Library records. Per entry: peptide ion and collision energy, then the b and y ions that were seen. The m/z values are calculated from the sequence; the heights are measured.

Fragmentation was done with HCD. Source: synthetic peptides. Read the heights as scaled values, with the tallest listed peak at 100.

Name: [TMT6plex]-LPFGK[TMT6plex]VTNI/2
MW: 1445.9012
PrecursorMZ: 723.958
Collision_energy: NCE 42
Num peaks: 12
132.102 2 y1
343.254 100 b1
440.307 5 b2
501.331 19 b5(2+)
550.865 4 b6(2+)
587.375 8 b3
644.397 8 b4
658.411 6 b8(2+)
803.519 6 y5
860.540 20 y6
1007.609 8 y7
1104.661 52 y8

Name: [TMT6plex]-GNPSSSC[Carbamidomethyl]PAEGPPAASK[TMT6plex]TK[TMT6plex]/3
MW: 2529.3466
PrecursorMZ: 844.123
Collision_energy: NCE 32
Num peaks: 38
287.192 6 b1
376.276 9 y1
401.235 32 b2
417.794 3 y3(2+)
461.310 8 y4(2+)
477.323 10 y2
496.829 9 y5(2+)
498.287 1 b3
532.347 1 y6(2+)
580.874 7 y7(2+)
585.319 8 b4
629.400 94 y8(2+)
657.911 100 y9(2+)
672.351 10 b5
722.432 17 y10(2+)
757.951 1 y11(2+)
759.383 13 b6
806.477 47 y12(2+)
834.581 3 y3
886.492 8 y13(2+)
919.414 39 b7
921.613 14 y4
930.008 5 y14(2+)
973.524 4 y15(2+)
992.650 11 y5
1017.041 2 y16(2+)
1027.522 4 b17(2+)
1063.688 4 y6
1065.567 15 y17(2+)
1078.046 3 b18(2+)
1087.504 9 b9
1122.588 2 y18(2+)
1160.740 19 y7
1216.547 23 b10
1257.793 11 y8
1273.568 21 b11
1314.815 11 y9
1443.857 2 y10

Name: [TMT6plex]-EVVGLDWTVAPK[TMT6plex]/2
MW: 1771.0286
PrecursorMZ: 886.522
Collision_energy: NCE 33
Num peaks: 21
359.213 25 b1
376.276 12 y1
458.281 28 b2
473.328 100 y2
544.366 34 y3
557.350 25 b3
614.371 13 b4
643.434 8 y4
727.455 10 b5
744.482 8 y5
842.482 32 b6
930.561 13 y6
1028.561 5 b7
1045.588 4 y7
1129.609 8 b8
1158.672 1 y8
1215.693 6 y9
1228.677 6 b9
1299.715 10 b10
1314.762 3 y10
1413.830 1 y11

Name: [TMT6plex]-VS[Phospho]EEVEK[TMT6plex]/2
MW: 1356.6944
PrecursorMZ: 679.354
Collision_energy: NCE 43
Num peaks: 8
329.239 73 b1
376.276 100 y1
496.237 4 b2
505.318 56 y2
604.387 39 y3
733.429 17 y4
754.322 4 b4
862.472 10 y5